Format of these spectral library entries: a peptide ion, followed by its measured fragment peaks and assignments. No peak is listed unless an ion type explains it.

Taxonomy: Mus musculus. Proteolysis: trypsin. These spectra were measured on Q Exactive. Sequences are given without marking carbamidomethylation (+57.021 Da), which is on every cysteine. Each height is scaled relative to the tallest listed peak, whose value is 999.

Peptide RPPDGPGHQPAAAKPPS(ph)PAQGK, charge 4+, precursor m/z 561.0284
129.102 999 y1-H2O
130.086 105 y1-NH3
141.102 153 int. PA-CO
147.113 132 y1
169.097 215 int. PA
186.087 74 int. QG
186.123 59 y2-H2O
200.139 118 int. AK
204.134 148 y2
226.118 39 int. QP
240.134 406 int. PAA
297.154 37 int. QPA
311.170 264 int. PAAA
314.181 40 y3-H2O
315.166 72 y3-NH3
332.193 77 y3
407.701 223 b8++
431.197 107 y8++
439.268 96 int. PAAAK
449.216 36 b4-NH3
462.727 63 b9-H2O++
466.240 336 b4
471.729 271 b9++
500.283 289 y5
523.257 35 b5
569.303 122 y6-H3PO4
601.342 111 y13-H3PO4++
666.359 100 y7-H3PO4
677.335 393 b7
763.407 277 y8-H3PO4
786.398 106 a8
814.393 346 b8
843.379 85 y8-H2O
861.385 164 y8
891.500 33 y9-H3PO4
914.461 66 a9
942.454 91 b9
Conf.: 99%

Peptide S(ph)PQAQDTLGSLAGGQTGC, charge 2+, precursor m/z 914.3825
129.065 62 int. AG
133.042 135 imm(C(cam))
167.080 83 b2-H3PO4
179.048 999 y1
186.086 119 int. GQ
212.101 72 int. QT-H2O
217.080 79 int. DT
226.117 77 int. PQ
230.112 89 int. QT
236.069 637 y2
243.108 128 int. GGQ
269.123 67 int. GQT-H2O
287.133 61 int. GQT
295.138 482 b3-H3PO4
297.154 60 int. PQA
314.144 76 int. AGGQ
319.106 58 y3-H2O
337.116 536 y3
344.155 205 int. GGQT
366.176 188 b4-H3PO4
375.107 60 b3-H2O
393.115 176 b3
446.142 87 b4-H2O
447.163 86 y4-H2O
464.153 61 b4
494.232 158 b5-H3PO4
540.238 74 int. PQAQD
561.207 116 y6-H2O
579.217 156 y6
609.260 119 b6-H3PO4
632.243 54 y7-H2O
650.250 162 y7
710.306 56 b7-H3PO4
763.340 56 y8
823.397 113 b8-H3PO4
Conf.: 99%

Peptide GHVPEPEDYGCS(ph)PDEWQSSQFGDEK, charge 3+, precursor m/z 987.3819
129.103 244 y1-H2O
130.086 92 y1-NH3
136.076 112 imm(Y)
147.113 131 y1
159.092 307 imm(W)
167.093 90 a2
195.088 999 b2
199.108 118 int. PE-CO
213.088 77 int. PD
216.098 89 int. QS
227.102 324 int. PE
245.077 98 int. ED
258.145 253 y2-H2O
276.155 361 y2
294.156 821 b3
320.124 53 int. FGD
342.129 381 int. PED
391.178 75 y3
448.204 387 y4
504.224 54 y9-H2O++
520.251 171 b5
562.211 73 int. PEDYG
568.224 175 int. PEPED
595.272 436 y5
706.305 102 y6-NH3
723.331 113 y6
810.361 321 y7
861.375 125 b8
879.383 58 y8-H2O
897.394 701 y8
1007.439 74 y9-H2O
1008.429 271 y9-NH3
1024.441 116 b9
1025.452 225 y9
1081.452 136 b10
1211.533 198 y10
1340.565 66 y11
1552.649 52 y13
Conf.: 99%